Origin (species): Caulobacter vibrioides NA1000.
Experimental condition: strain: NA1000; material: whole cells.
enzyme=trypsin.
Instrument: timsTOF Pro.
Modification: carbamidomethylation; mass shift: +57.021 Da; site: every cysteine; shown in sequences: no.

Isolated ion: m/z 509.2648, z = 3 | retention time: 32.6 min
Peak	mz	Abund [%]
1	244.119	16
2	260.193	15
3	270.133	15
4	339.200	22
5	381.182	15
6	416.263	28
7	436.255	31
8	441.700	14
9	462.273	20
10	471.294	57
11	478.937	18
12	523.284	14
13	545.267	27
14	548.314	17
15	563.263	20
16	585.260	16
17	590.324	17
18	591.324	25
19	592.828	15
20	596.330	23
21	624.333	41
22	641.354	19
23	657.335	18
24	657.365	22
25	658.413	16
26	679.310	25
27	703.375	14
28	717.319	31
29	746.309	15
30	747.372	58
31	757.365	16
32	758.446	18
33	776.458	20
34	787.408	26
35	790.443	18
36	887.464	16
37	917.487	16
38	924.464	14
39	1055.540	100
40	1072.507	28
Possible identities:
1. NMPKPATEWPNLK 90%
PTMs: none
Chemical formula: C69H108N18O19S
Calculated mass: 1524.7759 Da
Precursor error: -2.2 ppm
Explained intensity: 28%
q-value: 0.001
From protein: Glutathione S-transferase (CCNA_01602, A0A0H3C8D0)
Organism: Caulobacter vibrioides
Observed mass: 1524.773 Da
Fragment ions:
260.19: y2 +LK
471.29: y4 +PN
657.37: y5 +W
887.46: y7 +TE
1055.54: y9 +PA
585.26: internal PATEW
624.33: internal PKPATE